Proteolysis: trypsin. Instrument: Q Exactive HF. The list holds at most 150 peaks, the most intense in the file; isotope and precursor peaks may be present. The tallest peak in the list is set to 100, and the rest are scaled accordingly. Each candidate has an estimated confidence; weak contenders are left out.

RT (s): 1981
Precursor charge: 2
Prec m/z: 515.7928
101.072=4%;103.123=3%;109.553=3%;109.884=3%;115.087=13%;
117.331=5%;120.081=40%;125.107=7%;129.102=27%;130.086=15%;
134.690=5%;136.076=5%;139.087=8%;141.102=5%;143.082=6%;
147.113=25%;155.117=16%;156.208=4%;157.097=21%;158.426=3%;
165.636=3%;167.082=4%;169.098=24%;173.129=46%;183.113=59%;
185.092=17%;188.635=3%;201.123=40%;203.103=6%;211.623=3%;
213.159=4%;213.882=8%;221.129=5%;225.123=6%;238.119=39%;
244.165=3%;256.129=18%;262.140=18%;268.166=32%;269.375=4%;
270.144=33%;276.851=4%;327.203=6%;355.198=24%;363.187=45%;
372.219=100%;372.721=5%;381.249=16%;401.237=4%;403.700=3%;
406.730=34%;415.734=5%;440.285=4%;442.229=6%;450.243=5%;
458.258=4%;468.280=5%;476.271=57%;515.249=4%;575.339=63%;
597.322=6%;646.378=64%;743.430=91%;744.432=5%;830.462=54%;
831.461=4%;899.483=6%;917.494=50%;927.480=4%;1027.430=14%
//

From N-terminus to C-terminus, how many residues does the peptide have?
Its length is 10 residues.

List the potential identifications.
- LSSPAVITDK (99%)

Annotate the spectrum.
147.113 y1, 262.140 y2, 363.187 y3, 476.271 y4, 575.339 y5, 646.378 y6, 743.430 y7, 372.219 y7++, 830.462 y8, 415.734 y8++, 917.494 y9, 201.123 b2, 129.102 y1-H2O, 130.086 y1-NH3, 458.258 y4-H2O, 406.730 y8-H2O++, 899.483 y9-H2O, 450.243 y9-H2O++, 183.113 b2-H2O, 270.144 b3-H2O, 173.129 a2, 141.102 internal PA-CO, 157.097 internal SP-CO, 167.082 internal SP-H2O, 169.098 internal PA, 185.092 internal SP, 213.159 internal VI, 238.119 internal SPA-H2O, 256.129 internal SPA, 268.166 internal PAV, 355.198 internal SPAV, 381.249 internal PAVI, 597.322 internal PAVITD, 372.721 y7++ 13C, 744.432 y7 13C, 831.461 y8 13C

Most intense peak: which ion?
The ion at m/z 372.219 is y7++, corresponding to the last 7 residues (PAVITDK), charge 2+.

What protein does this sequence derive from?
Plasminogen (PLG, P00747), residues 671 to 680.

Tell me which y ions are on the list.
y1, y2, y3, y4, y5, y6, y7, y8 and y9.